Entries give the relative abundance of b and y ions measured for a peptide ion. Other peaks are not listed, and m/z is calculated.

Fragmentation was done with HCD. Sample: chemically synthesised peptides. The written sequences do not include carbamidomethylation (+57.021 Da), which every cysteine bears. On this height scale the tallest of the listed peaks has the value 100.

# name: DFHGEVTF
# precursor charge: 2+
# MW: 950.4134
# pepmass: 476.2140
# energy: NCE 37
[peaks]
166.086/100 (y1)
263.103/1 (b2)
267.134/20 (y2)
293.616/1 (b5²⁺)
393.674/1 (b7²⁺)
400.162/43 (b3)
457.183/28 (b4)
552.266/1 (y5)
586.226/66 (b5)
685.294/14 (b6)
786.342/1 (b7)

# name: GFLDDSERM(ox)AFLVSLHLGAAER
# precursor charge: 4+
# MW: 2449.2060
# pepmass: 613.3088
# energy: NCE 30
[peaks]
175.119/12 (y1)
205.097/33 (b2)
318.181/7 (b3)
377.204/24 (y7²⁺)
433.746/6 (y8²⁺)
477.262/13 (y9²⁺)
503.257/37 (y5)
526.796/10 (y10²⁺)
562.975/4 (y15³⁺)
583.338/12 (y11²⁺)
616.341/31 (y6)
635.000/10 (y17³⁺)
656.872/8 (y12²⁺)
673.342/21 (y18³⁺)
692.391/6 (y13²⁺)
711.685/100 (y19³⁺)
749.379/98 (y20³⁺)
753.400/24 (y7)
953.516/12 (y9)
1052.585/5 (y10)

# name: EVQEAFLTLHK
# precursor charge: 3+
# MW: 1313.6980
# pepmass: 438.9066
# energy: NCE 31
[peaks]
147.113/21 (y1)
229.118/3 (b2)
249.655/5 (y4²⁺)
284.172/71 (y2)
306.197/7 (y5²⁺)
357.177/5 (b3)
379.732/18 (y6²⁺)
397.256/27 (y3)
415.250/19 (y7²⁺)
479.771/2 (y8²⁺)
486.219/5 (b4)
498.303/100 (y4)
557.257/6 (b5)
611.388/79 (y5)
758.456/37 (y6)
829.493/23 (y7)
958.536/6 (y8)

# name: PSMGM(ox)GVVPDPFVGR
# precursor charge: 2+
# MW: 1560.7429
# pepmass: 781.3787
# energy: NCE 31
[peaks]
175.119/3 (y1)
185.092/8 (b2)
232.140/5 (y2)
316.133/2 (b3)
331.209/2 (y3)
373.154/4 (b4)
520.189/5 (b5)
575.330/100 (y5)
577.211/3 (b6)
676.279/14 (b7)
690.357/2 (y6)
775.348/12 (b8)
787.410/48 (y7)
886.478/28 (y8)
985.547/4 (y9)
987.427/7 (b10)
1042.568/33 (y10)
1189.603/1 (y11)
1246.625/7 (y12)
1377.665/2 (y13)

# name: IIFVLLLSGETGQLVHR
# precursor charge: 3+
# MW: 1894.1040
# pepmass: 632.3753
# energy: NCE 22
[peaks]
175.119/3 (y1)
227.175/25 (b2)
374.244/4 (b3)
542.281/4 (y10²⁺)
586.396/4 (b5)
598.823/15 (y11²⁺)
655.365/10 (y12²⁺)
711.907/19 (y13²⁺)
761.441/20 (y14²⁺)
834.975/100 (y15²⁺)
891.517/4 (y16²⁺)

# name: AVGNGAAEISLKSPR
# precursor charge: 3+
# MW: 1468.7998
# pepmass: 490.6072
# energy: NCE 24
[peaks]
171.113/15 (b2)
175.119/1 (y1)
228.134/2 (b3)
272.172/1 (y2)
342.177/1 (b4)
344.211/1 (y6²⁺)
359.204/3 (y3)
400.753/1 (y7²⁺)
465.274/1 (y8²⁺)
487.299/1 (y4)
500.793/5 (y9²⁺)
536.311/3 (y10²⁺)
564.822/12 (y11²⁺)
600.383/1 (y5)
621.844/8 (y12²⁺)
650.354/100 (y13²⁺)
687.415/3 (y6)
699.889/2 (y14²⁺)
800.499/2 (y7)
929.541/2 (y8)
1000.579/2 (y9)
1128.637/1 (y11)

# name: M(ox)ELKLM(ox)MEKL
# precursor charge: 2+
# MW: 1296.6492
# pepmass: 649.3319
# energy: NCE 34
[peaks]
132.102/14 (y1)
260.197/100 (y2)
277.085/39 (b2)
390.169/68 (b3)
518.264/14 (b4)
631.348/65 (b5)
778.384/11 (b6)
780.399/32 (y6)
908.494/22 (y7)
1021.578/23 (y8)
1038.467/13 (b8)

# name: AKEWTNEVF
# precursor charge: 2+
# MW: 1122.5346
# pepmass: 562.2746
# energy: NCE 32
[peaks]
166.086/100 (y1)
200.139/10 (b2)
265.155/14 (y2)
329.182/7 (b3)
365.680/2 (b6²⁺)
430.201/11 (b7²⁺)
515.261/12 (b4)
609.288/3 (y5)
616.309/6 (b5)
730.352/14 (b6)
859.394/64 (b7)
958.463/20 (b8)

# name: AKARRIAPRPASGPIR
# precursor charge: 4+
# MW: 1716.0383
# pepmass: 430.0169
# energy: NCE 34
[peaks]
175.119/64 (y1)
193.132/12 (y3²⁺)
200.139/4 (b2)
221.642/2 (y4²⁺)
265.158/2 (y5²⁺)
271.176/4 (b3)
288.203/7 (y2)
292.193/20 (b5²⁺)
340.889/28 (b9³⁺)
348.735/2 (b6²⁺)
349.203/11 (y7²⁺)
384.254/11 (b7²⁺)
385.256/20 (y3)
396.919/3 (b11³⁺)
427.278/3 (b4)
430.930/8 (y12³⁺)
432.780/4 (b8²⁺)
442.277/35 (y4)
444.937/100 (b13³⁺)
475.780/27 (y9²⁺)
477.288/60 (b14³⁺)
482.964/4 (y13³⁺)
506.643/16 (y14³⁺)
510.831/8 (b9²⁺)
511.299/31 (y10²⁺)
514.983/29 (b15³⁺)
529.309/54 (y5)
549.341/7 (y15³⁺)
567.841/31 (y11²⁺)
600.346/18 (y6)
645.891/3 (y12²⁺)
666.902/19 (b13²⁺)
697.399/37 (y7)

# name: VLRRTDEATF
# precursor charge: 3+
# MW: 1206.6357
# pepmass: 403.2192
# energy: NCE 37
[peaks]
166.086/41 (y1)
213.160/1 (b2)
263.185/2 (b4²⁺)
267.134/1 (y2)
313.708/2 (b5²⁺)
369.261/1 (b3)
371.222/100 (b6²⁺)
435.743/44 (b7²⁺)
471.262/9 (b8²⁺)
521.786/2 (b9²⁺)
870.479/1 (b7)

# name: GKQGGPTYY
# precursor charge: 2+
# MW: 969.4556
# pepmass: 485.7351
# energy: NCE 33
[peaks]
182.081/100 (y1)
186.106/2 (b4²⁺)
186.124/21 (b2)
314.182/9 (b3)
345.145/32 (y2)
371.204/7 (b4)
428.225/10 (b5)
525.278/3 (b6)
543.245/5 (y4)
626.326/37 (b7)
789.389/21 (b8)

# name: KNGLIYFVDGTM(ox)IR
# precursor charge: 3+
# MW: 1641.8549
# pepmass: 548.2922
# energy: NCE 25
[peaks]
175.119/5 (y1)
243.145/1 (b2)
268.647/2 (y4²⁺)
288.203/7 (y2)
297.157/2 (y5²⁺)
345.203/4 (b6²⁺)
354.671/7 (y6²⁺)
404.205/11 (y7²⁺)
413.251/3 (b4)
418.737/14 (b7²⁺)
435.238/5 (y3)
468.271/5 (b8²⁺)
477.739/6 (y8²⁺)
525.785/2 (b9²⁺)
526.335/24 (b5)
536.286/10 (y4)
559.271/1 (y9²⁺)
593.308/39 (y5)
672.355/2 (y11²⁺)
689.398/57 (b6)
700.866/1 (y12²⁺)
708.334/100 (y6)
757.887/2 (y13²⁺)
807.403/26 (y7)
836.466/67 (b7)
935.535/6 (b8)
954.471/4 (y8)
1050.562/2 (b9)

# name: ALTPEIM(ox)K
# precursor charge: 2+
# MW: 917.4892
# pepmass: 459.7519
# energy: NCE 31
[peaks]
147.113/19 (y1)
185.128/80 (b2)
286.176/23 (b3)
294.148/19 (y2)
317.167/56 (y5²⁺)
367.691/27 (y6²⁺)
407.232/19 (y3)
536.275/17 (y4)
633.328/100 (y5)
734.375/53 (y6)

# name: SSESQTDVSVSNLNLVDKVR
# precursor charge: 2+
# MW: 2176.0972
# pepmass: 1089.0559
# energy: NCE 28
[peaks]
175.119/18 (y1)
274.187/7 (y2)
304.114/8 (b3)
391.146/8 (b4)
402.282/48 (y3)
517.309/35 (y4)
519.205/7 (b5)
616.378/17 (y5)
620.252/7 (b6)
672.386/6 (y12²⁺)
721.920/10 (y13²⁺)
729.462/19 (y6)
735.279/45 (b7)
779.433/8 (y14²⁺)
829.957/29 (y15²⁺)
834.348/29 (b8)
843.505/32 (y7)
893.987/22 (y16²⁺)
921.380/13 (b9)
937.503/53 (y17²⁺)
956.589/8 (y8)
1002.024/21 (y18²⁺)
1070.632/22 (y9)
1157.664/95 (y10)
1256.732/28 (y11)
1343.764/100 (y12)
1442.833/29 (y13)
1557.859/17 (y14)
1658.907/9 (y15)